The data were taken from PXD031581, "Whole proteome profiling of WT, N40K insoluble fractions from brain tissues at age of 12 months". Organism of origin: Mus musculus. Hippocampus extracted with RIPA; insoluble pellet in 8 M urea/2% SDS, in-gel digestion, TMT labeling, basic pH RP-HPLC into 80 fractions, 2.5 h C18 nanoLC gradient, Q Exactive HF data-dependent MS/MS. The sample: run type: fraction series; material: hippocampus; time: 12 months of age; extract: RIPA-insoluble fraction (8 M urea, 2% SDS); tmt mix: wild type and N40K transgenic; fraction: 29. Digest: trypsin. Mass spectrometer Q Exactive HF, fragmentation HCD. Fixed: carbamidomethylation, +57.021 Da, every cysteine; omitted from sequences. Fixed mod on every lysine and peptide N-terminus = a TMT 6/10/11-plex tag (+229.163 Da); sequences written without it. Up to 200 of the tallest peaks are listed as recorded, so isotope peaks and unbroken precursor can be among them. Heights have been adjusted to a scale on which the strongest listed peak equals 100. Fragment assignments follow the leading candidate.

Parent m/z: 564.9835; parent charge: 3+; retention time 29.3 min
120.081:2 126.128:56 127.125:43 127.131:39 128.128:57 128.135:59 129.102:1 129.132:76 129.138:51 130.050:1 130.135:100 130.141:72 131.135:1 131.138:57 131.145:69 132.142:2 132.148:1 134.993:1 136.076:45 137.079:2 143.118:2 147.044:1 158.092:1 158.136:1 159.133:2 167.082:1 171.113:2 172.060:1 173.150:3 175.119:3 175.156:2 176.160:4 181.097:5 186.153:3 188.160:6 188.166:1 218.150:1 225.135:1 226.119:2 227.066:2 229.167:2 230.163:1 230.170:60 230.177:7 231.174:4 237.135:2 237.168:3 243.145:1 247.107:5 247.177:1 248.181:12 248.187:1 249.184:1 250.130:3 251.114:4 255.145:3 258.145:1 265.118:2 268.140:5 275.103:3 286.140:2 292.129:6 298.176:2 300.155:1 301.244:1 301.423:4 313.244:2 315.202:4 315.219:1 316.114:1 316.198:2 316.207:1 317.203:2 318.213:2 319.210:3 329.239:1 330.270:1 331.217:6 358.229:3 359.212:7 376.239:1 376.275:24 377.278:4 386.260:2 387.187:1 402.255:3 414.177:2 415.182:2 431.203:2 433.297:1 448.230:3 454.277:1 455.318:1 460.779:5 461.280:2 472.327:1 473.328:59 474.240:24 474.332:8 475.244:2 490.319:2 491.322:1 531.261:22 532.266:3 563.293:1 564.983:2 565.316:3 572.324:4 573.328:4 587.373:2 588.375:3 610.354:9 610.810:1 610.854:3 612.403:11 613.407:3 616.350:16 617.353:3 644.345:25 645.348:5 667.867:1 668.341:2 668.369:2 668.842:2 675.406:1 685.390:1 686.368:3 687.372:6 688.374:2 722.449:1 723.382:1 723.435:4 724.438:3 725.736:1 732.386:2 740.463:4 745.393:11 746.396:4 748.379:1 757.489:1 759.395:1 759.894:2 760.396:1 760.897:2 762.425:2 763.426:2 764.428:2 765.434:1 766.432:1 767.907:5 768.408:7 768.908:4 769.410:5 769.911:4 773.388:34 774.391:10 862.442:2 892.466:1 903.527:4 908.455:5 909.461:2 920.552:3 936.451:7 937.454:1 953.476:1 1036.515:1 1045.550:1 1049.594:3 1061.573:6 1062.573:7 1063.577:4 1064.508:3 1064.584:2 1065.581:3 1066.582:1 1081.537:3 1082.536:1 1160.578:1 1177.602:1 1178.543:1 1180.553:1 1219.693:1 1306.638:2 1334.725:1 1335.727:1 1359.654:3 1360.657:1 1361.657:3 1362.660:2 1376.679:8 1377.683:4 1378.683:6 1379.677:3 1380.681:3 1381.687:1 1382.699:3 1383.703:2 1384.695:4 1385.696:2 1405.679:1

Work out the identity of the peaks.
126.128 tag reporter, 127.125 tag reporter, 127.131 tag reporter, 128.128 tag reporter, 128.135 tag reporter, 129.132 tag reporter, 129.138 tag reporter, 130.135 tag reporter, 130.141 tag reporter, 131.135 tag reporter, 131.138 tag reporter, 131.145 tag reporter, 132.142 tag reporter 13C, 132.148 tag reporter 13C, 136.076 immonium Y, 137.079 immonium Y 13C, 143.118 int GL-CO, 171.113 int GL, 230.170 tag ion, 231.174 tag ion 13C, 237.168 y2 2+, 286.140 int N[Deamidated]GL, 292.129 int YQ, 300.155 int GLE, 315.219 y3 2+, 331.217 a1, 359.212 b1, 376.275 y1, 377.278 y1 13C, 415.182 int N[Deamidated]GLE, 448.230 int YQR, 455.318 y2-H2O, 460.779 y5 2+, 461.280 y5 2+ 13C, 473.328 y2, 474.240 b2, 474.332 y2 13C, 475.244 b2 13C, 531.261 b3, 532.266 b3 13C, 564.983 parent 3+, 565.316 parent 3+ 13C, 573.328 y7-NH3 2+, 610.354 y8 2+, 610.810 b8 2+, 610.854 y8 2+ 13C, 612.403 y3-NH3, 613.407 y3-NH3 13C, 616.350 a4, 617.353 a4 13C, 644.345 b4, 645.348 b4 13C, 667.867 y9 2+, 740.463 y4-NH3, 745.393 a5, 746.396 a5 13C, 757.489 y4, 773.388 b5, 774.391 b5 13C, 903.527 y5-NH3, 908.455 a6, 909.461 a6 13C, 920.552 y5, 936.451 b6, 937.454 b6 13C, 1036.515 a7, 1049.594 y6, 1064.508 b7, 1219.693 y8, 1334.725 y9, 1335.727 y9 13C

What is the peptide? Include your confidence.
#1 EN[Deamidated]GLEYQRPK - 99%